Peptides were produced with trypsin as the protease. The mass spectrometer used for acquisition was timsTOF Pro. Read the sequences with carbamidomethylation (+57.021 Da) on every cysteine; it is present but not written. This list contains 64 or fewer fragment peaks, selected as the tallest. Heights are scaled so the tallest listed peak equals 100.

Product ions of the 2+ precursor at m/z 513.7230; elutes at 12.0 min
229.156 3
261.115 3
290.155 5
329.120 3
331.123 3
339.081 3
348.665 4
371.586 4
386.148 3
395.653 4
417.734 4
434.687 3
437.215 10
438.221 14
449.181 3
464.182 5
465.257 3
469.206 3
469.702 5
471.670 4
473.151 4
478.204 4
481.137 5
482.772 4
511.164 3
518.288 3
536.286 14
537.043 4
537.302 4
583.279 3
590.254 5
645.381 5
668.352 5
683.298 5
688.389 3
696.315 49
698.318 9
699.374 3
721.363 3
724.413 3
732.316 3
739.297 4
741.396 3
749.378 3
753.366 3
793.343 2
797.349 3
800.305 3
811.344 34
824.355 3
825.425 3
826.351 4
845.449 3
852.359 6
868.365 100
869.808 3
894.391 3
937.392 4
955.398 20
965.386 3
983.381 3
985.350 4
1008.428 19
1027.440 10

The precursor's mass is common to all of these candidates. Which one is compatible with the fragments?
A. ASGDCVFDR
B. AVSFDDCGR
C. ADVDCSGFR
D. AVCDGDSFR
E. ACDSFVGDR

Choice A (ASGDCVFDR). The matched b and y ions number 10 for A, 2 for B, 2 for C, 2 for D and 2 for E.

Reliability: 99%
Peak assignments: y3 (437.215), y4 (536.286), y5 (696.315), y5²⁺ (348.665), y6 (811.344), y7 (868.365), y7²⁺ (434.687), y8 (955.398), y8²⁺ (478.204), b4 (331.123), y6-H2O (793.343), y8-H2O (937.392), b5-H2O (473.151)